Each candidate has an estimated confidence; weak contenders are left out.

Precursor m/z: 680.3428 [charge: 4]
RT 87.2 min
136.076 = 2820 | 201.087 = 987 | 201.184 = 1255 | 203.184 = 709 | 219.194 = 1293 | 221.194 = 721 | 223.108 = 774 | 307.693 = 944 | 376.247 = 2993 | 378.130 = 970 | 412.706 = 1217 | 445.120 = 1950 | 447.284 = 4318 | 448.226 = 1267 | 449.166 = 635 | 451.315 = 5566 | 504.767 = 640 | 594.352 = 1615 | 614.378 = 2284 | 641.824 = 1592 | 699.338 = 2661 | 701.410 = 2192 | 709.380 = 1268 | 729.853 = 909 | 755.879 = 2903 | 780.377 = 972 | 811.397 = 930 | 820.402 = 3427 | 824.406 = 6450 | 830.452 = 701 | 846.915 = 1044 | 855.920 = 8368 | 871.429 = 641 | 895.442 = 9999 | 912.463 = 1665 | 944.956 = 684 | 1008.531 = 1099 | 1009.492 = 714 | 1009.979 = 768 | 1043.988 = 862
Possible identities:
* (itraq8)-AAFDDAIAELDTLSEESYK(itraq8) with a sodium ion in place of a proton (+21.982 Da); the site is not settled (probable, 90%)
Source protein: 14-3-3 protein epsilon (Ywhae, P62260) | Position in protein: 197-215 | Precursor neutral mass: 2717.342 Da
Labelled peaks: b6 = 895.442, y12^2 = 855.920, b5 = 824.406, y1 = 451.315, b2 = 447.284, y11^2 = 820.402, b1 = 376.247, y10^2 = 755.879, immonium Y = 136.076, y9^2 = 699.338, y2 = 614.378, y3 = 701.410, y13^2 = 912.463, b3 = 594.352, y8^2 = 641.824, b4 = 709.380, b7 = 1008.531, y12-H2O^2 = 846.915, AE internal = 201.087, FDD internal = 378.130, y2^2 = 307.693, y11-H2O^2 = 811.397, y4 = 830.452, AFDD internal = 449.166

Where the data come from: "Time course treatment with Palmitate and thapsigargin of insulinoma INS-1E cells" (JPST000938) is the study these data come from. Biological source: Rattus rattus. Sample details: material: INS-1E insulinoma cells; strain: INS-1E. Proteins were digested with trypsin. Precursors were fragmented using HCD; instrument: LTQ Orbitrap Velos.